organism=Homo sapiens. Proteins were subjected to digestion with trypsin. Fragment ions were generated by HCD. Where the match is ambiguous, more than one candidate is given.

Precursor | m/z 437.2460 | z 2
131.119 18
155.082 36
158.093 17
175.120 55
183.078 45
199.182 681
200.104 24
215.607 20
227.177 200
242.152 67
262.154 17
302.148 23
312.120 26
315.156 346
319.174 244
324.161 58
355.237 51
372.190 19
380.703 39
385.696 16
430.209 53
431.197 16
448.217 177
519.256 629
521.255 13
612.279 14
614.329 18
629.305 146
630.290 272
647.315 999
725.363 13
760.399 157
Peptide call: LLQAEGSR - high, 99%
Formula: C36H64N12O13 | Calculated mass: 872.4716 Da | Mass error: +6.7 ppm | Share of listed intensity explained: 95% | Backbone bonds with an ion: 7 of 7 | Protein match: Protocadherin gamma-A5 (PCDHGA5, Q9Y5G8) | Species: Homo sapiens | Neutral mass: 872.477 Da | Order not fixed by the main ion series: none
Ion assignments:
y1-NH3: 158.093
y1: 175.120
a2: 199.182
int(QA): 200.104
y4-H2O++: 215.607
b2: 227.177
int(LQ): 242.152
y2: 262.154
y3-NH3: 302.148
y6-H2O++: 315.156
y3: 319.174
y6++: 324.161
b3: 355.237
y7-NH3++: 372.190
y7++: 380.703
y4-H2O: 430.209
y4: 448.217
y5: 519.256
y6-H2O: 629.305
y6-NH3: 630.290
y6: 647.315
y7: 760.399